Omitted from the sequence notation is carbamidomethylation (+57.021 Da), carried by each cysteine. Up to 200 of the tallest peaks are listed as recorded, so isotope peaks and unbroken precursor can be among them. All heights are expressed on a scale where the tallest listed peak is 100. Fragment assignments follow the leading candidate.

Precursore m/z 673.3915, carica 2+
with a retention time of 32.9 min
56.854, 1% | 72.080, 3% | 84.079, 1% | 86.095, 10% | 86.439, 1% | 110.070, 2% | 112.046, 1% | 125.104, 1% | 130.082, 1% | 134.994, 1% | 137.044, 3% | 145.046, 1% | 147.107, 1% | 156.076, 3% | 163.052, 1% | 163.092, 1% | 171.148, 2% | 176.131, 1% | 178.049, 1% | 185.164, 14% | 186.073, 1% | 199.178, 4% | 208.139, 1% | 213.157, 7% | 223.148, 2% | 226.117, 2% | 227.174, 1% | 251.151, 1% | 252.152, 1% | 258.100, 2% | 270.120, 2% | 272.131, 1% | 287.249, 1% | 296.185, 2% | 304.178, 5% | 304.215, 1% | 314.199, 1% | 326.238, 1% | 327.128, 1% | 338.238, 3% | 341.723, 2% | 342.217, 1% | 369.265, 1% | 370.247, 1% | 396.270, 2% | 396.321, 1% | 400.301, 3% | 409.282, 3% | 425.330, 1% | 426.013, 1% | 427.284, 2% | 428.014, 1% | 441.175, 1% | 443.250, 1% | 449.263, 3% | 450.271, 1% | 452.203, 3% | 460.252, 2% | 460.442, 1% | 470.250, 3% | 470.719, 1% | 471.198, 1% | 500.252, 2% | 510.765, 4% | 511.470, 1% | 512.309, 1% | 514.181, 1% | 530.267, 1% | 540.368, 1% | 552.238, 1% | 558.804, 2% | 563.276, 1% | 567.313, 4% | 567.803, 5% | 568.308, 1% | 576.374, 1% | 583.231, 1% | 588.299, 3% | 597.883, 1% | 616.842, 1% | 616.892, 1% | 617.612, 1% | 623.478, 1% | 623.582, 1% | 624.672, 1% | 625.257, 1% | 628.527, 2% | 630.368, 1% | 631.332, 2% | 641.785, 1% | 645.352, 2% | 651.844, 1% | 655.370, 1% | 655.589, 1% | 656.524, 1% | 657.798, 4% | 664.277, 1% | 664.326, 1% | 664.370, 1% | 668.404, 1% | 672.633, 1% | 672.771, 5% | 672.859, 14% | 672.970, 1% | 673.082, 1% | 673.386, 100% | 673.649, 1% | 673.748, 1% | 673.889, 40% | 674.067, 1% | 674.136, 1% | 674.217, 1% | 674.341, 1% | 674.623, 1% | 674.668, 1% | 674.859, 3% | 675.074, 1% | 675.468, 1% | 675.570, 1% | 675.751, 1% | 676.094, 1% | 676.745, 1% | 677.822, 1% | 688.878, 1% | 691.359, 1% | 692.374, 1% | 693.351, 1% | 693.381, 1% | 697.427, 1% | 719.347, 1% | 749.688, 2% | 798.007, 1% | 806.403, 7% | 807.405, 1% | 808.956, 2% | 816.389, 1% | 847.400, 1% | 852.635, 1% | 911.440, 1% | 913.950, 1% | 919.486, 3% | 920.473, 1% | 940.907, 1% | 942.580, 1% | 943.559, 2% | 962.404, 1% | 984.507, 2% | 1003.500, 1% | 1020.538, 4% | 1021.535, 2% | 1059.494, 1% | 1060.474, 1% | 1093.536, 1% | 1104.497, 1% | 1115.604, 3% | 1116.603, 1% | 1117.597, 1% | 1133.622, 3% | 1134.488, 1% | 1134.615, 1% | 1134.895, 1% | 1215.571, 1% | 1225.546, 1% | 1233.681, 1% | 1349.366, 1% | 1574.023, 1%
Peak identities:
  449.263 y4
  691.359 y6 +NQ
  806.403 y7 +D
  919.486 y8 +I
  460.252 y8++
  1020.538 y9 +T
  510.765 y9++
  1133.622 y10 +L
  567.313 y10++
  616.842 y11++ +V
  213.157 b2 +IV
  326.238 b3 +L
  427.284 b4 +T
  540.368 b5 +I
  1003.500 y9-NH3
  1115.604 y10-H2O
  558.804 y10-NH3++
  409.282 b4-H2O
  185.164 a2
  664.370 precursor-H2O++
  673.386 precursor++
  443.250 int(LTID)
  72.080 Imm-V
  86.095 Imm-L/I
  450.271 y4 M+1
  673.889 precursor++ M+1
  807.405 y7 M+1
  1021.535 y9 M+1
  1116.603 y10-H2O M+1
  1117.597 y10-H2O M+2
Call: IVLTIDNQSSKK
Posterior probability: 99%
Chemical formula: C58H104N16O20 | Theoretical neutral mass: 1344.7613 Da | Precursor mass error: +5.3 ppm | Cleavages seen: 7 of 11 | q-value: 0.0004 | Source protein: Patellin-3 (L484_008304, W9RNQ0) | Position in protein: 610-621 | Measured neutral mass: 1344.768 Da | Residues the ladder does not order: N7-Q8, S9-K12

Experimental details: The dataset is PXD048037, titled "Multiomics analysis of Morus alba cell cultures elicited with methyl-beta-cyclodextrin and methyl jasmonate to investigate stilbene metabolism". The sample was sourced from Morus alba. Conditions of this sample: material: suspension culture cells; extract: total protein, phenol extraction, tryptic digest. Protease: trypsin. For these measurements the instrument was 6550 iFunnel Q-TOF LC/MS and fragmentation was done by CID.